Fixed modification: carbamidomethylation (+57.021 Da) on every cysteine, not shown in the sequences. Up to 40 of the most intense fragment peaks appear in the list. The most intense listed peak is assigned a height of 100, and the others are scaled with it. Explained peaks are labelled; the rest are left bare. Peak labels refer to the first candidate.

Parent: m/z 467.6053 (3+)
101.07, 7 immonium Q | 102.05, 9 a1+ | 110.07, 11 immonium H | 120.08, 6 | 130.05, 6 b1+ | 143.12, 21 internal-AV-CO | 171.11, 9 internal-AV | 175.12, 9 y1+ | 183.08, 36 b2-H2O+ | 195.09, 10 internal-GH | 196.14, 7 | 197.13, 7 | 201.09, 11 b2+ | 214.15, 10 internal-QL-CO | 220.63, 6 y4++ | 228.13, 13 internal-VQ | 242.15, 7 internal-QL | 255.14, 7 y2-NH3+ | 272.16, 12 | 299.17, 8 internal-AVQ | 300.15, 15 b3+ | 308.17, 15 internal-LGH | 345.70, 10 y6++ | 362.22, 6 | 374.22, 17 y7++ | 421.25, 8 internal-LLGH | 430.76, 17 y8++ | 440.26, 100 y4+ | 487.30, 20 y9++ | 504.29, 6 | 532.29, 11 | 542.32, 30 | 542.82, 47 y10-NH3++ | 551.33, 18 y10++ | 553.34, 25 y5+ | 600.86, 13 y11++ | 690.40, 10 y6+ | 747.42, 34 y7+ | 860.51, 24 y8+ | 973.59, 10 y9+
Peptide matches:
1. [Acetyl]-SAVQLLGHLPAPR: 0.99
Modified residues: acetylation on the N-terminus
Molecular formula: C63H105N19O17
Monoisotopic mass: 1399.7936 Da
Precursor error: +0.3 ppm
Cleavages seen: 10 of 12
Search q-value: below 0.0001
Neutral mass: 1399.794 Da

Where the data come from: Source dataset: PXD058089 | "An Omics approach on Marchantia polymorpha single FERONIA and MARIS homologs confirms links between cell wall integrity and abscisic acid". Sample from Marchantia polymorpha. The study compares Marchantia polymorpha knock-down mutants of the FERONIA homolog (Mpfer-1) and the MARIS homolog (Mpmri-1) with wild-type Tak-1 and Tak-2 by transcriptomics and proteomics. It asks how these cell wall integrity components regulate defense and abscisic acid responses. Sample details: run type: fraction series; material: thallus with rhizoids; pooled conditions: Tak-1, Tak-2, Mpfer-1, Mpmri-1; extract: strong cation exchange fractionation; fraction: SCX fraction 8. Enzyme: trypsin. For these measurements the instrument was Q Exactive Plus and fragmentation was done by HCD.